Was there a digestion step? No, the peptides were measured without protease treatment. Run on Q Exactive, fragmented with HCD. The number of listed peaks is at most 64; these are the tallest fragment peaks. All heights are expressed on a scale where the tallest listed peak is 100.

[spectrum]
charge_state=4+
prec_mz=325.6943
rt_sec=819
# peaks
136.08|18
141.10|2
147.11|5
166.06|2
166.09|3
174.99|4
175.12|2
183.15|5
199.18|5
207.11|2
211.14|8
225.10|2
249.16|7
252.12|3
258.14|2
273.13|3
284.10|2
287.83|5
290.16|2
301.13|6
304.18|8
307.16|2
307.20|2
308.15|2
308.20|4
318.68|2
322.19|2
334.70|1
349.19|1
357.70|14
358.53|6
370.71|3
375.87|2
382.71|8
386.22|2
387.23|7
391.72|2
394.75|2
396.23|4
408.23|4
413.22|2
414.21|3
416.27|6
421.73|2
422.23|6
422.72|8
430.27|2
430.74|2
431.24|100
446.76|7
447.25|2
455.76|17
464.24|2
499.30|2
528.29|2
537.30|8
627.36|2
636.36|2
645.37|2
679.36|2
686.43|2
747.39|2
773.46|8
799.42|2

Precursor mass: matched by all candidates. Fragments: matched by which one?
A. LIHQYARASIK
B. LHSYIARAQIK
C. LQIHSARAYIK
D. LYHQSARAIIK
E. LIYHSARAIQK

Option E.

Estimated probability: 0.99
Identified fragments: 147.11 -> y1 | 686.43 -> y6 | 773.46 -> y7 | 387.23 -> y7^2 | 455.76 -> y8^2 | 304.18 -> y8^3 | 537.30 -> y9^2 | 358.53 -> y9^3 | 396.23 -> y10^3 | 258.14 -> y2-NH3 | 446.76 -> y8-H2O^2 | 447.25 -> y8-NH3^2 | 528.29 -> y9-H2O^2 | 199.18 -> a2 | 386.22 -> int(SARA) | 414.21 -> int(IYH) | 136.08 -> Y immonium